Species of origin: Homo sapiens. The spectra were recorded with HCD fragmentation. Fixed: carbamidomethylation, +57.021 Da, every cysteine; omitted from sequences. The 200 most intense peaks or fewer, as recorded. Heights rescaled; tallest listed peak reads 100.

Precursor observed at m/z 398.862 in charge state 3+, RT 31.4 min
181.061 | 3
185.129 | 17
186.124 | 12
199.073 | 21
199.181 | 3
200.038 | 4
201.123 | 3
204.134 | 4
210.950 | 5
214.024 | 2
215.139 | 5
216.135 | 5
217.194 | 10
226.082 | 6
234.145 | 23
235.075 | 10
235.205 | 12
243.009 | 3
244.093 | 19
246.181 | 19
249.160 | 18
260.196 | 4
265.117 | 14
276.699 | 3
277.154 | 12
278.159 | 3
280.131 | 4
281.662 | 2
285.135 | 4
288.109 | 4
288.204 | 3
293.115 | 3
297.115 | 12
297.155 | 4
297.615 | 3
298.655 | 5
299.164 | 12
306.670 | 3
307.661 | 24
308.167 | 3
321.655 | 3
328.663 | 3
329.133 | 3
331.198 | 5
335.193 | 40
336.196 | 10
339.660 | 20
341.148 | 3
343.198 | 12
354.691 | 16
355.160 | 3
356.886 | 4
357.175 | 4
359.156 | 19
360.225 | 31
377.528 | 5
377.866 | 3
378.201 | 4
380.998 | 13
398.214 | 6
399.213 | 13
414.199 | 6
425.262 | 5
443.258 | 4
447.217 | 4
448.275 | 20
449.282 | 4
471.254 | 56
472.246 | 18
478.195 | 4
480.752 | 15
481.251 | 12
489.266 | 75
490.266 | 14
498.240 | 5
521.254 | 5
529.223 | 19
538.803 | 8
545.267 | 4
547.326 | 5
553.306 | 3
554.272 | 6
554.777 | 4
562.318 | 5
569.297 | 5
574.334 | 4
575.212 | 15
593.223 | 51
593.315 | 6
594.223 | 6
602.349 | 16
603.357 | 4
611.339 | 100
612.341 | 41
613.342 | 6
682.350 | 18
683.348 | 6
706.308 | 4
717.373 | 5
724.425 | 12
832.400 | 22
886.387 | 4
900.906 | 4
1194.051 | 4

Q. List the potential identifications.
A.
1. SM[Oxidation]KDDLENVK - secure

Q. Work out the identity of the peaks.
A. 235.075 = b2 | 246.181 = y2 | 288.109 = b5-H2O(2+) | 297.115 = b5(2+) | 297.615 = b5(2+)+i | 343.198 = y3-NH3 | 357.175 = int. LEN | 359.156 = int. KDD | 360.225 = y3 | 377.528 = precursor-CH4SO(3+) | 377.866 = precursor-CH4SO(3+)+i | 378.201 = precursor-CH4SO(3+)+2i | 414.199 = b4-CH4SO | 471.254 = y4-H2O | 472.246 = y4-NH3 | 478.195 = b4 | 480.752 = y8(2+) | 481.251 = y8(2+)+i | 489.266 = y4 | 490.266 = y4+i | 529.223 = b5-CH4SO | 545.267 = y9-H2O(2+) | 554.272 = y9(2+) | 554.777 = y9(2+)+i | 575.212 = b5-H2O | 593.223 = b5 | 594.223 = b5+i | 602.349 = y5 | 603.357 = y5+i | 706.308 = b6 | 717.373 = y6 | 832.400 = y7